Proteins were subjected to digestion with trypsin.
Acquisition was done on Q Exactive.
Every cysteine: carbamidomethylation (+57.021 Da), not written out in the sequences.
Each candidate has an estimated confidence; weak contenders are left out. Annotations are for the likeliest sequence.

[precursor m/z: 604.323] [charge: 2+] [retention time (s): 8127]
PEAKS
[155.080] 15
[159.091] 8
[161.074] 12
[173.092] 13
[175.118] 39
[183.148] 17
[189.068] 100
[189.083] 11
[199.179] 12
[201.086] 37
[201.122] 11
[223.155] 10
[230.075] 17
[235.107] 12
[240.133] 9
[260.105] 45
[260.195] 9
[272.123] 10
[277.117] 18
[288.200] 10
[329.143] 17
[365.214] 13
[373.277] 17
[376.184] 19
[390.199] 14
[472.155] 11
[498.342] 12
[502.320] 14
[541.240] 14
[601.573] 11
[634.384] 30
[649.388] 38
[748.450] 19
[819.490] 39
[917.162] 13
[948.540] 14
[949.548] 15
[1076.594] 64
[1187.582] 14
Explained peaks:
y2 260.195
y3 373.277
y4 502.320
y5 649.388
y6 748.450
y7 819.490
y8 948.540
y10 1076.594
b2 189.068
b3 260.105
b6-H2O 541.240
a2 161.074
int AE-CO 173.092
int AE 201.086
int AEA 272.123
int FE 277.117
int GAEA 329.143
int VFE 376.184
int FEL 390.199
y8 isotope 949.548
Top candidate: MGAEAVFELLK
Match confidence: confident
PTMs: none; Monoisotopic mass: 1206.6318 Da; Explained intensity: 66%; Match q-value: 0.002